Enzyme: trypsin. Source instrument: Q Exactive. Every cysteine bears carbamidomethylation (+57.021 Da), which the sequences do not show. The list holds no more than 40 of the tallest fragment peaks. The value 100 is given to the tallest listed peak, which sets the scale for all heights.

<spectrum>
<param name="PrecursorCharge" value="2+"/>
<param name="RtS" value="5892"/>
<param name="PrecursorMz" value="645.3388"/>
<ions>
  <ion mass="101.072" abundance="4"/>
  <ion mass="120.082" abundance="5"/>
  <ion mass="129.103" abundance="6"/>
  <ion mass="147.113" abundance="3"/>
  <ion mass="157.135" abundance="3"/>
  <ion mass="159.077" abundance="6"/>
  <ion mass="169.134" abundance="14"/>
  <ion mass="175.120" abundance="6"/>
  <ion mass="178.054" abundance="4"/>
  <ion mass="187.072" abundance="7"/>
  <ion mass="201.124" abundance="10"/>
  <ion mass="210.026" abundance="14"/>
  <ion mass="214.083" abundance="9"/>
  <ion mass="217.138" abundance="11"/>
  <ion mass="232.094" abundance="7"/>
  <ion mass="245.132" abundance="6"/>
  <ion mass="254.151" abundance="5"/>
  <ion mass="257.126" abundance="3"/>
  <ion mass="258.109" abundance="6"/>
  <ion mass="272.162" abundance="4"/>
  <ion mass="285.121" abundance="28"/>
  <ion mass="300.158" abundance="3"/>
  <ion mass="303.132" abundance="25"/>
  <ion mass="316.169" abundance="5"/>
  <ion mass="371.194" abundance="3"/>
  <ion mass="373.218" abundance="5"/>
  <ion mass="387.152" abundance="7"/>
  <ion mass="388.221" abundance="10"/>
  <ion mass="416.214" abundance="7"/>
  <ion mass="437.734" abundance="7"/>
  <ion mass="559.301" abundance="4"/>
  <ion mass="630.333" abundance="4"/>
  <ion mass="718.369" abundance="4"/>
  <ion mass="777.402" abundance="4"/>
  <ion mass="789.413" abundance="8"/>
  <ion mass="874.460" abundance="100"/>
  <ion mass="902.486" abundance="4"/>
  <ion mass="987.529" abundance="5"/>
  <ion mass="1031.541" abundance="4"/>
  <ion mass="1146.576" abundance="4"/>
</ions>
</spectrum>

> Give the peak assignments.
120.082,imm. F
159.077,int(SA)
175.120,y1
214.083,b3-H2O
232.094,b3
245.132,int(PF)
254.151,int(SAI-H2O)
272.162,int(SAI)
285.121,b4-H2O
303.132,b4
316.169,int(PFA)
373.218,y3
388.221,a5
416.214,b5
437.734,y7 2+
559.301,y4
630.333,y5
777.402,y6
874.460,y7

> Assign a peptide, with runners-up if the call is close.
SGSAIPFAWPTR
Est. probability: 0.99

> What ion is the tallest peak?
The peak at m/z 874.460 belongs to y7, i.e. the last 7 residues (PFAWPTR), charge 1+.